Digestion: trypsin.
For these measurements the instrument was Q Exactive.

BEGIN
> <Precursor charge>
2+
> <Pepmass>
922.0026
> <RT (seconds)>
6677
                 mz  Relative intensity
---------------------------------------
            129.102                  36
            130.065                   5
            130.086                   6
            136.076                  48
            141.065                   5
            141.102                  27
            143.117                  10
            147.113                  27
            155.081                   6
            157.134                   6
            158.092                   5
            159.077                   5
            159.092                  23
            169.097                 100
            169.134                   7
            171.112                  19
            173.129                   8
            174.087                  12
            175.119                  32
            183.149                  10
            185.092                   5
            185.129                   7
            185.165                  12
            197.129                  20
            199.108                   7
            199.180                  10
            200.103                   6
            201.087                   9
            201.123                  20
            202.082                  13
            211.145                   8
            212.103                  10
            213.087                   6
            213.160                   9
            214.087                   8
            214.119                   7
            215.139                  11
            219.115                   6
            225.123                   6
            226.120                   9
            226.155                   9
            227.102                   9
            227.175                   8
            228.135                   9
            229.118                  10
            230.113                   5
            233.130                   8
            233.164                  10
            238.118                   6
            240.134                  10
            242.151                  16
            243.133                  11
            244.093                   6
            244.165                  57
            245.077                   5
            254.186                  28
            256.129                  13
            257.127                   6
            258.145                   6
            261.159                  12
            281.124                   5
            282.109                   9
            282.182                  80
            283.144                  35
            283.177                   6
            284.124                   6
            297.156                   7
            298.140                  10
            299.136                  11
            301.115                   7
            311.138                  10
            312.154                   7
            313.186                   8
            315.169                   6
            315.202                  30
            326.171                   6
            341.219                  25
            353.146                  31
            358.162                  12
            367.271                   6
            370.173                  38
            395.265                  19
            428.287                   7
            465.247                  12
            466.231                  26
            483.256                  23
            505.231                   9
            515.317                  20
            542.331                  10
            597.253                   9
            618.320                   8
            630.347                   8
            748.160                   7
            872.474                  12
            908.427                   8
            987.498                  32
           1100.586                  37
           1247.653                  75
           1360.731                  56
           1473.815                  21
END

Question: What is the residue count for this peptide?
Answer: 17 residues long.

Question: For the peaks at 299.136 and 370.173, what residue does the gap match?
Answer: Observed 71.037, residue mass 71.037, matched to alanine (A).

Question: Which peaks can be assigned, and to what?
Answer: y1 +K (147.11), y2 +P (244.17), y3 +A (315.20), y4 +I (428.29), y5 +S (515.32), y6 +D (630.35), y8 +EI (872.47), y9 +D (987.50), y10 +I (1100.59), y11 +F (1247.65), y12 +I (1360.73), y13 +I (1473.82), b2 +NS (202.08), b3 +P (299.14), b4 +A (370.17), b5 +I (483.26), y1-18 (129.10), y1-17 (130.09), y2-18 (226.16), b3-18 (281.12), b3-17 (282.11), b4-17 (353.15), b5-18 (465.25), b5-17 (466.23), a2 (174.09), internal SPA-18 (238.12), internal SPA (256.13), internal PAI (282.18), internal IDE (358.16), internal PAII (395.27), internal FIDE (505.23), internal PAIIF (542.33)

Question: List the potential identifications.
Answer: NSPAIIFIDEIDSIAPK
Probability: 99%

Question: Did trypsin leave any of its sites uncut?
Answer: None present.

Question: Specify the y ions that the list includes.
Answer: y1, y2, y3, y4, y5, y6, y8, y9, y10, y11, y12 and y13.

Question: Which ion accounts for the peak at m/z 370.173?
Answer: The ion observed at m/z 370.173 is b4. It represents the first 4 residues (NSPA), charge 1+.